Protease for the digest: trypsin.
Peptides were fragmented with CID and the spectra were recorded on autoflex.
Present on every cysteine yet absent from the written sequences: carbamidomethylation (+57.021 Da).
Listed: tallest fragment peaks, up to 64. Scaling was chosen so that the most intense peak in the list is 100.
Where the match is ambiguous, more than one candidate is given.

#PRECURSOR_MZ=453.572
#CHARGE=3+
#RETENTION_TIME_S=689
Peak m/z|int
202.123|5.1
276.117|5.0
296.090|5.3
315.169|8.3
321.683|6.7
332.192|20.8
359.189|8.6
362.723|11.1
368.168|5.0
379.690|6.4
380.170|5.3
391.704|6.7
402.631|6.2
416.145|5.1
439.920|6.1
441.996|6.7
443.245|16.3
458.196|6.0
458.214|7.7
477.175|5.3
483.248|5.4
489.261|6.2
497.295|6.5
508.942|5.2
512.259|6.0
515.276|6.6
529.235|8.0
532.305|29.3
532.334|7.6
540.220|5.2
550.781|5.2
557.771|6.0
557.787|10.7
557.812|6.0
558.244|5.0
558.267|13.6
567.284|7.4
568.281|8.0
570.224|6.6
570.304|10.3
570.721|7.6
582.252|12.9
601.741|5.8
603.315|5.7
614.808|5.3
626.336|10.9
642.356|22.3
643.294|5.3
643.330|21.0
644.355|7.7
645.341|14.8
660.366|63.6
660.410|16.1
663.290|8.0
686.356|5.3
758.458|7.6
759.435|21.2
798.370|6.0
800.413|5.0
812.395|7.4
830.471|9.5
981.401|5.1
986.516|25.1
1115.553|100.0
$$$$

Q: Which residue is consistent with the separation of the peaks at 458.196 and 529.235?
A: It works out to 71.039, which fits alanine (A) (residue mass 71.037).

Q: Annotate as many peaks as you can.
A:
- 332.19: y3
- 532.31: y5
- 660.37: y6
- 759.44: y7
- 830.47: y8
- 458.20: b4
- 529.24: b5
- 315.17: y3-NH3
- 515.28: y5-NH3
- 642.36: y6-H2O
- 321.68: y6-H2O^2+

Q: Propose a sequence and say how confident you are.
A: SNQQAAVQSLGQK
Confidence: confident

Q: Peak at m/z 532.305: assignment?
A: That's y5 at m/z 532.305, in other words the last 5 residues (SLGQK), charge 1+.

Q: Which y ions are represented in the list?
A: y3, y5, y6, y7 and y8.

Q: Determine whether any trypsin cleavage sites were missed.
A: None were missed.